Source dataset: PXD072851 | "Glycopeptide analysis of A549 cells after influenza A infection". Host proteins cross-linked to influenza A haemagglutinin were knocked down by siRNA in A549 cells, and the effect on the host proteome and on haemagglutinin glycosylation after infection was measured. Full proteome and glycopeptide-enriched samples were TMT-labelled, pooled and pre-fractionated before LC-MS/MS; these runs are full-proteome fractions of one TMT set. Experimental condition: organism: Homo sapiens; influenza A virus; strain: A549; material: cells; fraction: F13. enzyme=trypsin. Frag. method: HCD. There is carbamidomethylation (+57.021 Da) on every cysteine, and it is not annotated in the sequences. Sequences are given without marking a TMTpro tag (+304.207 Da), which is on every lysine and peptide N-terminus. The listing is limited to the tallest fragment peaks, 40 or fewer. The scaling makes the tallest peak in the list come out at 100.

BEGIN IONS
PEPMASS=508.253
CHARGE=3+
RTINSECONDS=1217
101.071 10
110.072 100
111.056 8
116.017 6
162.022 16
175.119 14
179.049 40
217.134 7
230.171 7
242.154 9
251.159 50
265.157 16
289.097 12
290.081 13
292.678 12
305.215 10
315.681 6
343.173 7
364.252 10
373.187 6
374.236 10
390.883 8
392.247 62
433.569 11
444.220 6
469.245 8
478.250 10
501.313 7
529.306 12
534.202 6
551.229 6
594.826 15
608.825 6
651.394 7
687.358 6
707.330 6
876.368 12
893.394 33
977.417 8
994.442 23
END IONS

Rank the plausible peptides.
SHTGERPFQC (0.99)

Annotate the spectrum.
imm. H at 110.07, b1+ at 392.25, y1+ at 179.05, y7+ at 893.39, y8+ at 994.44, b2++ at 265.16, y2-NH3+ at 290.08, b2+ at 529.31, y7-NH3+ at 876.37, y2-H2O+ at 289.10, a1+ at 364.25, tag ion at 305.22, imm. Q at 101.07, b6-NH3++ at 478.25, y8-NH3+ at 977.42, a2+ at 501.31, int(GER) at 343.17, y4+ at 551.23, b8++ at 608.83, int(TGER) at 444.22, y5+ at 707.33, int(PFQ) at 373.19, y4-NH3+ at 534.20, b3++ at 315.68

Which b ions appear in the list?
b1, b2, b3 and b8.

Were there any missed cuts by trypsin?
No missed cleavages.

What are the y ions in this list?
y1, y4, y5, y7 and y8.

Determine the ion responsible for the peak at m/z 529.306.
The annotation at m/z 529.306 is b2+, which stands for the first 2 residues (SH), charge 1+.